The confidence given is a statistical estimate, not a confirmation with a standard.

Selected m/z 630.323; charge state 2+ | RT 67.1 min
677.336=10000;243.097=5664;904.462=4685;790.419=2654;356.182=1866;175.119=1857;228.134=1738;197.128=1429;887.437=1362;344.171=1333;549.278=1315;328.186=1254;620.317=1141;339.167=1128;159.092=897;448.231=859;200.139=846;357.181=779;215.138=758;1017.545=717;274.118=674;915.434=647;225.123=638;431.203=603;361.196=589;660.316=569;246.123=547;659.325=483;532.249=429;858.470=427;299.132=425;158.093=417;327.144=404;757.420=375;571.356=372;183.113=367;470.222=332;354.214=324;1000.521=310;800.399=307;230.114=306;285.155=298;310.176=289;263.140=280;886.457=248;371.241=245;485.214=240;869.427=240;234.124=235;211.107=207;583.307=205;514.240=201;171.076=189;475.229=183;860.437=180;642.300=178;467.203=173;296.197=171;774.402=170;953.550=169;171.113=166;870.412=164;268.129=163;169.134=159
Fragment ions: [(175.12, "y1 +R"), (361.20, "y2 +W"), (448.23, "y3 +S"), (549.28, "y4 +T"), (620.32, "y5 +A"), (677.34, "y6 +G"), (339.17, "y6++"), (790.42, "y7 +I"), (904.46, "y8 +N"), (1017.55, "y9 +I"), (243.10, "b2 +(ac)-AE"), (356.18, "b3 +I"), (470.22, "b4 +N"), (583.31, "b5 +I"), (158.09, "y1-NH3"), (344.17, "y2-NH3"), (431.20, "y3-NH3"), (532.25, "y4-NH3"), (659.33, "y6-H2O"), (660.32, "y6-NH3"), (886.46, "y8-H2O"), (887.44, "y8-NH3"), (1000.52, "y9-NH3"), (328.19, "a3"), (171.11, "int. IG"), (200.14, "int. IN-CO"), (228.13, "int. IN"), (230.11, "int. GAT"), (246.12, "int. SW-CO"), (274.12, "int. SW"), (285.16, "int. NIG"), (159.09, "imm. W")]
Assignment: (ac)-AEINIGATSWR
Confidence in the match: 0.99
Elemental formula: C55H86N16O18
Calculated monoisotopic mass: 1258.6306 Da
Bonds covered: 9 of 10
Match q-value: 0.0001
Protein match: Large ribosomal subunit protein eL14 domain-containing protein (MMYC01_209028, A0A175VSM5)
Organism: Madurella mycetomatis
Precursor neutral mass: 1258.631 Da
Order not fixed by the main ion series: A1-E2

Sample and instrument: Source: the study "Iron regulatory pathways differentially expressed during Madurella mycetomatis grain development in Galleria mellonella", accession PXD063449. The biological source of the sample is Madurella mycetomatis. Sample conditions: strain: MM55; material: mycelia; treatment: iron limitation; time: 7 days; medium: iron-deplete yeast nitrogen base with glucose and glutamine, pH 6.5; extract: SDS lysate, FASP tryptic digest. Enzymatic digestion was performed using trypsin. The mass spectrometer used was Q Exactive, with HCD as the fragmentation method.